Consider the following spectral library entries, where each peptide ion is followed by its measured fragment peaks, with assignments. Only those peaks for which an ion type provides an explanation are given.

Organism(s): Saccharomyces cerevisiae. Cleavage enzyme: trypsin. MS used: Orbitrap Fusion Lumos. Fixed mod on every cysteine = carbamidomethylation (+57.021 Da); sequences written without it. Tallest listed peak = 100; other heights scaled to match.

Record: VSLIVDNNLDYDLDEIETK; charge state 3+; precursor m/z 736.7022
159.113 = 7 = a2 | 187.108 = 11 = b2 | 201.123 = 13 = int. SL |
229.118 = 8 = int. LD | 230.077 = 8 = int. DN | 245.077 = 7 = int. DE |
248.160 = 21 = y2 | 251.103 = 13 = int. DY-28 | 279.098 = 13 = int. DY |
282.181 = 51 = b3-18 | 300.192 = 16 = b3 | 314.207 = 11 = int. SLI |
344.120 = 8 = int. DNN | 358.161 = 7 = int. LDE | 359.192 = 14 = y3-18 |
377.203 = 23 = y3 | 385.281 = 17 = a4 | 394.124 = 7 = int. DYD |
395.265 = 6 = b4-18 | 413.276 = 35 = b4 | 443.189 = 8 = int. VDNN |
457.204 = 10 = int. DNNL | 484.349 = 7 = a5 | 490.287 = 20 = y4 |
494.334 = 6 = b5-18 | 507.208 = 5 = int. LDYD | 512.344 = 17 = b5 |
601.320 = 7 = y5-18 | 619.329 = 24 = y5 | 627.371 = 6 = b6 |
734.357 = 78 = y6 | 741.414 = 9 = b7 | 837.446 = 8 = b8-18 |
838.431 = 15 = b8-17 | 847.441 = 60 = y7 | 855.457 = 31 = b8 |
962.467 = 87 = y8 | 968.541 = 9 = b9 | 1083.567 = 19 = b10 |
1125.530 = 69 = y9 | 1222.546 = 12 = y10-18 | 1240.557 = 100 = y10 |
1353.640 = 12 = y11 | 1361.657 = 6 = b12
How sure: 99%

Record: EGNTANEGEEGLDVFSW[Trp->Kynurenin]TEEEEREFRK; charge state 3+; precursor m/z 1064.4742
169.061 = 4 = b2-18 | 216.098 = 5 = int. NT | 283.104 = 13 = b3-18 |
301.114 = 7 = b3 | 384.151 = 19 = b4-18 | 402.162 = 7 = b4 |
450.282 = 5 = y3 | 455.189 = 14 = b5-18 | 456.172 = 5 = b5-17 |
473.199 = 6 = b5 | 569.232 = 3 = b6-18 | 570.215 = 7 = b6-17 |
676.826 = 4 = y10^2+ | 698.274 = 11 = b7-18 | 699.258 = 7 = b7-17 |
716.284 = 4 = b7 | 763.350 = 3 = y11-17^2+ | 771.863 = 5 = y11^2+ |
815.379 = 15 = y12^2+ | 888.913 = 19 = y13^2+ | 938.447 = 38 = y14^2+ |
995.961 = 19 = y15^2+ | 1052.502 = 6 = y16^2+ | 1058.468 = 7 = precursor-18^3+ |
1058.802 = 16 = precursor-17^3+ | 1072.505 = 4 = y17-17^2+ | 1081.013 = 44 = y17^2+ |
1136.530 = 8 = y18-18^2+ | 1145.535 = 33 = y18^2+ | 1201.051 = 4 = y19-18^2+ |
1210.056 = 14 = y19^2+ | 1229.561 = 8 = y20-18^2+ | 1230.060 = 13 = y20-17^2+ |
1238.567 = 100 = y20^2+ | 1294.083 = 15 = y21-18^2+ | 1303.088 = 39 = y21^2+ |
1351.104 = 7 = y22-18^2+ | 1351.598 = 18 = y22-17^2+ | 1360.109 = 64 = y22^2+ |
1386.623 = 3 = y23-18^2+ | 1387.117 = 9 = y23-17^2+ | 1395.628 = 33 = y23^2+ |
1446.151 = 10 = y24^2+
How sure: 90%